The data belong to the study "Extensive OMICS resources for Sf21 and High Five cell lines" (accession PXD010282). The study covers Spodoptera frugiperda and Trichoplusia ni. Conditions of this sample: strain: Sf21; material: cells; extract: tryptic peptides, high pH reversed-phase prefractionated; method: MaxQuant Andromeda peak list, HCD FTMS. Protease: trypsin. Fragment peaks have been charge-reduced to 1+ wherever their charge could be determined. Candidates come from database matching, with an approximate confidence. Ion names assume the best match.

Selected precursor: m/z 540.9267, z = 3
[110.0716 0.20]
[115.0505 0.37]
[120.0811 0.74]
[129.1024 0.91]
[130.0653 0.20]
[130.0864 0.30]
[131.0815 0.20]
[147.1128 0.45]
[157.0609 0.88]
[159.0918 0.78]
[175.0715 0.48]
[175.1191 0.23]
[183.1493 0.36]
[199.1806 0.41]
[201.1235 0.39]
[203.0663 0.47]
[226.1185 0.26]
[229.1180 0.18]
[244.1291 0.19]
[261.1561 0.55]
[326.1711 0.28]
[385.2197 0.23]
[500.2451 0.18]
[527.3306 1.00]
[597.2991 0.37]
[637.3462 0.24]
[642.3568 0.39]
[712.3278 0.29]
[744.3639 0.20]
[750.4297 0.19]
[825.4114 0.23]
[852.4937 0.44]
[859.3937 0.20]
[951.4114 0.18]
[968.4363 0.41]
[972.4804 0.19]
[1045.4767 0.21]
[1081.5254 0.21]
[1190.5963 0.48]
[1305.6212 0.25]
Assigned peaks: y1 at 147.1128 | y2 at 261.1561 | y2^2 at 131.0815 | y9 at 1190.5963 | y10 at 1305.6212 | b2 at 203.0663 | y1-18 at 129.1024 | y1-17 at 130.0864 | y2-17 at 244.1291 | a2 at 175.0715 | int(DIR) at 385.2197 | int(DIRD) at 500.2451 | imm. F at 120.0811 | imm. W at 159.0918
Proposed peptides:
- SDIDIRDPDFWNK (very likely, 90%)
Formula: C72H105N19O24; Calculated monoisotopic mass: 1619.7580 Da; Bond coverage: 5 of 12